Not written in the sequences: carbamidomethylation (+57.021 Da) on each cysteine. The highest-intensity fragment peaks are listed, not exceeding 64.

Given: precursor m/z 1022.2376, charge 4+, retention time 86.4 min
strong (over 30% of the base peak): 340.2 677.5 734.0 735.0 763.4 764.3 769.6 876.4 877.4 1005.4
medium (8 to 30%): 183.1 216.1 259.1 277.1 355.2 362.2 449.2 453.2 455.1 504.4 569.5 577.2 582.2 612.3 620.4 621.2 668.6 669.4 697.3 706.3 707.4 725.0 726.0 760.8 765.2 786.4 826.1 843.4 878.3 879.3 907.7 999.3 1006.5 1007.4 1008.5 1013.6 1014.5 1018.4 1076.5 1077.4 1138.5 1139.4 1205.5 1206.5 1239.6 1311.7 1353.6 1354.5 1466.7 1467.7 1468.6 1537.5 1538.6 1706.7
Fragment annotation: [(763.4, "y8+"), (734.0, "b14++"), (769.6, "b15++"), (876.4, "y9+"), (1005.4, "y10+"), (677.5, "b13++"), (1006.5, "y10+ isotope"), (362.2, "y4+"), (1076.5, "y11+"), (706.3, "y7+"), (620.4, "b6+ or b12++"), (577.2, "y6+"), (1205.5, "y12+"), (907.7, "b17++"), (449.2, "y5+"), (1206.5, "y12+ isotope"), (1138.5, "b11+"), (355.2, "b3+"), (1077.4, "y11+ isotope"), (1139.4, "b11+ isotope"), (1467.7, "b14+ isotope"), (1466.7, "b14+"), (843.4, "b16++"), (504.4, "b10++"), (1353.6, "b13+"), (1239.6, "b12+")]
Hits: {"RPTPPASGNEMTNLAFELDPLELEEEEAELGEQSGSAK": "near certain, 99%"}
PTMs: none | Molecular formula: C173H273N45O67S | Calculated monoisotopic mass: 4084.9059 Da | Mass error: +3.8 ppm | Bonds covered: 18 of 37 | Protein match: Isoform 2 of Voltage-dependent L-type calcium channel subunit beta-1 (CACNB1, Q02641-2)

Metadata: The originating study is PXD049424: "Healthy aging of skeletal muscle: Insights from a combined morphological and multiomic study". Sampled organism(s): Homo sapiens. Digestion was done with trypsin. Fragmentation: HCD; instrument: Orbitrap Fusion Lumos. Fragment masses are of low resolution, good to about 0.5 m/z.